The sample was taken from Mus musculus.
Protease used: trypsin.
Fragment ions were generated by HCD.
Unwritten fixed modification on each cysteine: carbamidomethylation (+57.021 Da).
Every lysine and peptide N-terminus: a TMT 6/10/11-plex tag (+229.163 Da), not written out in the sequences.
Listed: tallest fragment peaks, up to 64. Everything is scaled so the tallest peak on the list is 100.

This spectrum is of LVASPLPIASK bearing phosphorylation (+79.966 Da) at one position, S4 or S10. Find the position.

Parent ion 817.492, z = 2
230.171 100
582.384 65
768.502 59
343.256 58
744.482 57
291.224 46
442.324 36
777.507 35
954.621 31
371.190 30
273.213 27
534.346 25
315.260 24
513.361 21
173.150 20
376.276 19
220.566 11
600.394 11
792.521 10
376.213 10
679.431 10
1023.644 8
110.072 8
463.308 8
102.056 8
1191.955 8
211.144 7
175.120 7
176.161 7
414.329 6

When tested against y3 at 534.346, y5 at 744.482 and y7 at 954.621, the placement at S4 holds and the placement at S10 does not. Assigned site S4: LVAS[Phospho]PLPIASK.

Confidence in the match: very high, 99%
Annotated peaks:
mz,ion
376.276,y1
463.308,y2
534.346,y3
744.482,y5
954.621,y7
343.256,b1
442.324,b2
513.361,b3
1023.644,y8-H3PO4
582.384,b4-H3PO4
679.431,b5-H3PO4
792.521,b6-H3PO4
315.260,a1
414.329,a2
768.502,prec-H3PO4^2
211.144,internal PL
230.171,cleaved tag